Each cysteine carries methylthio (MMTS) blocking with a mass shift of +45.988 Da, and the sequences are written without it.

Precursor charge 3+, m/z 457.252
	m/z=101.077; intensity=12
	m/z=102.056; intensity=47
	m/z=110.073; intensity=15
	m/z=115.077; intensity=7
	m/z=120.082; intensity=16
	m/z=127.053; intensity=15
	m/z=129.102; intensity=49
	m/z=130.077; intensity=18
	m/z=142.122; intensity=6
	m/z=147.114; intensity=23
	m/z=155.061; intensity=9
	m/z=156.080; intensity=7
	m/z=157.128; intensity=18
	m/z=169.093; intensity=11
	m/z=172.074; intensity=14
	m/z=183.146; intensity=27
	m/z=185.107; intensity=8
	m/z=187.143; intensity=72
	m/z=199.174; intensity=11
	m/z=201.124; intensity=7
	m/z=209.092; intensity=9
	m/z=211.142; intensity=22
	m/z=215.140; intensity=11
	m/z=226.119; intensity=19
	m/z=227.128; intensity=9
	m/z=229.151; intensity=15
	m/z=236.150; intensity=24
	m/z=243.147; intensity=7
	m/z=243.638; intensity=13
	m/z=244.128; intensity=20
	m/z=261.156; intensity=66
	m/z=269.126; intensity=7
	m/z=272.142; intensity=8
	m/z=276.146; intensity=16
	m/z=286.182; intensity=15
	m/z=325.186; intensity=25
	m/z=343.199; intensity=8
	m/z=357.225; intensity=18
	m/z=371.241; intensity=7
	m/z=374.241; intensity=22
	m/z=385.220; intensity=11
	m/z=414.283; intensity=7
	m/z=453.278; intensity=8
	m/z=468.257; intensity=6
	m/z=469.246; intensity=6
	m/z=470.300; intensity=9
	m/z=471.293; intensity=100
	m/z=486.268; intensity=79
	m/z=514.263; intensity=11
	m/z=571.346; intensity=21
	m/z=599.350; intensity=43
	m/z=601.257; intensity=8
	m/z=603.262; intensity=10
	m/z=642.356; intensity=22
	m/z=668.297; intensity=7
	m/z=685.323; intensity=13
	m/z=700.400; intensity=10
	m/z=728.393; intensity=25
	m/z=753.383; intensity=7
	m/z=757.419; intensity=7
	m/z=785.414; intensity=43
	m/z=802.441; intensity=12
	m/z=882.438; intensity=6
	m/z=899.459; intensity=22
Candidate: TIRDIEGNPLNK
Reliability: near certain
Modified residues: none; Elemental formula: C58H100N18O20; Intensity explained: 64%; Bonds covered: 10 of 11
Peak labels: [(147.114, "y1"), (261.156, "y2"), (374.241, "y3"), (471.293, "y4"), (236.150, "y4++"), (642.356, "y6"), (215.140, "b2"), (371.241, "b3"), (486.268, "b4"), (243.638, "b4++"), (599.350, "b5"), (728.393, "b6"), (785.414, "b7"), (899.459, "b8"), (129.102, "y1-H2O"), (243.147, "y2-H2O"), (244.128, "y2-NH3"), (753.383, "y7-H2O"), (468.257, "b4-H2O"), (469.246, "b4-NH3"), (882.438, "b8-NH3"), (187.143, "a2"), (700.400, "a6"), (757.419, "a7"), (269.126, "internal GNP"), (325.186, "internal NPL"), (385.220, "internal IRD"), (514.263, "internal RDIE"), (102.056, "Imm-E")]

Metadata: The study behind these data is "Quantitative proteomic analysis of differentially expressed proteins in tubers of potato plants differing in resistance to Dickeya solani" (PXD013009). Derived from Solanum tuberosum. The sample: material: tuber tissue. Enzyme: trypsin. For these measurements the instrument was Q Exactive.